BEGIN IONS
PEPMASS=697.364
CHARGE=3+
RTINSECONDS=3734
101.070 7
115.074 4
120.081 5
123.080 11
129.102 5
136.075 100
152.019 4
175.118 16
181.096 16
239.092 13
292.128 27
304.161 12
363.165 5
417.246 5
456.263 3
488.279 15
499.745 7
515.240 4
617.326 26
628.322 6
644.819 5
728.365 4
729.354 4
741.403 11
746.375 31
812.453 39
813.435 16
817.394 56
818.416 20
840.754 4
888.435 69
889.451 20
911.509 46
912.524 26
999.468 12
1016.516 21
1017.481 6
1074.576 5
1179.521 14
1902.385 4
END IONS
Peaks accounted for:
- 101.07: imm(Q)
- 136.08: imm(Y)
- 175.12: y1
- 292.13: int YQ
- 304.16: y2
- 363.17: int YQA
- 417.25: y3
- 456.26: b9++
- 488.28: y4
- 499.75: y9-H2O++
- 515.24: b5
- 617.33: y5
- 628.32: b6
- 728.37: y6-H2O
- 729.35: y6-NH3
- 741.40: b7
- 746.38: y6
- 812.45: b8
- 817.39: y7
- 888.44: y8
- 911.51: b9
- 999.47: y9-NH3
- 1016.52: y9
- 1074.58: b10
Peptide call: VDGKDILAVYQAAEEAIER
Probability correct: 0.99
Intensity explained: 75%; Organism: Bacillus subtilis

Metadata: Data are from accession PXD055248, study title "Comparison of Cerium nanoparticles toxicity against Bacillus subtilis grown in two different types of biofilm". The sample under study is from Bacillus subtilis. The digest was prepared with trypsin. Analysis was carried out on Q Exactive.